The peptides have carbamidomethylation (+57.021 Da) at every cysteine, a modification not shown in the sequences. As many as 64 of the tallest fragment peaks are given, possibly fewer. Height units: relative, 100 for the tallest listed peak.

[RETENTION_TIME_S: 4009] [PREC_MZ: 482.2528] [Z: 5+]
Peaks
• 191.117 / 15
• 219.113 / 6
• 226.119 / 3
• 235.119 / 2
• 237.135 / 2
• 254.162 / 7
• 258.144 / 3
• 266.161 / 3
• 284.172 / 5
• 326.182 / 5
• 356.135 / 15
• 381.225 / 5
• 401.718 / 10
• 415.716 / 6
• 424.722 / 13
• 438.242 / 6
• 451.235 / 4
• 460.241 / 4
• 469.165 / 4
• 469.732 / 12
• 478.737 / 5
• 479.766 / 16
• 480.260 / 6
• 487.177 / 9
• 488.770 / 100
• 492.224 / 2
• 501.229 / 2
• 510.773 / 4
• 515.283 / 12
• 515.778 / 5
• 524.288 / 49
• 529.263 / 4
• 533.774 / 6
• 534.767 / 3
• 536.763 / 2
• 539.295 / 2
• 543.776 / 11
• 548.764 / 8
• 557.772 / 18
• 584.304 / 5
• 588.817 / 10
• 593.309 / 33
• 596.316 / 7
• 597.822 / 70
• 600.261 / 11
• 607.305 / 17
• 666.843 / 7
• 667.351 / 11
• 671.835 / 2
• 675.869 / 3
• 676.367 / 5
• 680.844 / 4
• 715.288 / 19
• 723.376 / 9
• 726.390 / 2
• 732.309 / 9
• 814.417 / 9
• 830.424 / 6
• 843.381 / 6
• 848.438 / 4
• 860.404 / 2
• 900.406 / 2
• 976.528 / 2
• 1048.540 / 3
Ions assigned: 284.17 y2 | 381.23 y3 | 191.12 y3^2 | 438.24 y4 | 539.30 y5 | 723.38 y7 | 976.53 y9 | 488.77 y9^2 | 326.18 y9^3 | 524.29 y10^2 | 597.82 y11^2 | 675.87 y13^2 | 726.39 y14^2 | 356.14 b2 | 487.18 b3 | 600.26 b4 | 715.29 b5 | 843.38 b6 | 478.74 b7^2 | 529.26 b8^2 | 557.77 b9^2 | 607.31 b10^2 | 680.84 b11^2 | 266.16 y2-H2O | 479.77 y9-H2O^2 | 480.26 y9-NH3^2 | 515.28 y10-H2O^2 | 515.78 y10-NH3^2 | 588.82 y11-H2O^2 | 667.35 y13-NH3^2 | 469.17 b3-H2O | 469.73 b7-H2O^2 | 548.76 b9-H2O^2 | 671.84 b11-H2O^2 | 219.11 int(FA) | 235.12 int(PH) | 254.16 int(PR) | 258.14 int(TGV) | 596.32 int(PRPSTG) | 676.37 y13^2 13C
Possible sequences:
* HW(diox)MLDKLTGVFAPRPSTGPHK 0.90
Modifications: dioxidation on W2
Chemical formula: C109H167N31O29S
Bond coverage: 16 of 20
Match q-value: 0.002
Order not shown by the fragments: H1-W2, P13-R14, P15-S16, H20-K21

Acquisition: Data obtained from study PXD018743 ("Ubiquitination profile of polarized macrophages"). Species sampled: Mus musculus. Experimental condition: material: macrophages; treatment: interleukin-4; extract: K-ε-GG ubiquitin remnant peptide enrichment. Peptides were produced with trypsin as the protease. Measured on Q Exactive (HCD).